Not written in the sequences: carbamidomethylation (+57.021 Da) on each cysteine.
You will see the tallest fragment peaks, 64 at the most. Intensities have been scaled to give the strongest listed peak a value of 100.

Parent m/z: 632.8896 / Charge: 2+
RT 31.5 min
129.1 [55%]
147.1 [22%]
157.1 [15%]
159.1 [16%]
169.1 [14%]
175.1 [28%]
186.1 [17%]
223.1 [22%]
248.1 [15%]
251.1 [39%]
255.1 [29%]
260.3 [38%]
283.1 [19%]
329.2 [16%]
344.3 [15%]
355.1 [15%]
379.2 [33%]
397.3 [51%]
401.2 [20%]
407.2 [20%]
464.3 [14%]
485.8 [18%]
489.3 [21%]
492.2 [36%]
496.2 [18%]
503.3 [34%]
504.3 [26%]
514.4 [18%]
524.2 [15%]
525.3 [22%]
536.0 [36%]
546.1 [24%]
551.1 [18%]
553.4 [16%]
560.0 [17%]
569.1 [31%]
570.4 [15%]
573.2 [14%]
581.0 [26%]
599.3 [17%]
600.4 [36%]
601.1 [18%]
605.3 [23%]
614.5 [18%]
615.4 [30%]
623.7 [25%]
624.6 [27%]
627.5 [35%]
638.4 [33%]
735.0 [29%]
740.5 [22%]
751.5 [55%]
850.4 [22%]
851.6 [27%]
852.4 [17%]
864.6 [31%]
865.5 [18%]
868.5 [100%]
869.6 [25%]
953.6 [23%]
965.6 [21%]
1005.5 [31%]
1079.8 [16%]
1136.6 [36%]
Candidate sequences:
* KGNTLLLQHLK, probability 99%
Calculated monoisotopic mass: 1263.7663 Da
Error: -1.3 ppm
Intensity explained: 52%
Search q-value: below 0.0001
Source protein: Ubiquitin-conjugating enzyme E2 Q1 (UBE2Q1, Q7Z7E8)
Position in protein: 140-150
Taxon: Homo sapiens
Peak annotations: 129.1 -> y1-H2O, 147.1 -> y1, 169.1 -> b2-NH3, 186.1 -> b2, 260.3 -> y2, 283.1 -> b3-NH3, 379.2 -> y3-H2O, 397.3 -> y3, 401.2 -> b4, 503.3 -> b9++, 514.4 -> b5, 525.3 -> y4, 560.0 -> b10++ or y10-H2O++, 569.1 -> y10++, 627.5 -> b6, 638.4 -> y5, 740.5 -> b7, 751.5 -> y6, 851.6 -> b8-NH3, 852.4 -> b8-NH3 isotope, 864.6 -> y7, 865.5 -> y7 isotope, 868.5 -> b8, 869.6 -> b8 isotope, 965.6 -> y8, 1005.5 -> b9, 1079.8 -> y9, 1136.6 -> y10

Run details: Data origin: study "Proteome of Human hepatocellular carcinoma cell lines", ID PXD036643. The sample under study is from Homo sapiens. Peptides were generated by digestion with trypsin. MS/MS on Q Exactive HF, fragmentation by HCD. Fragment m/z values are accurate only to about 0.5.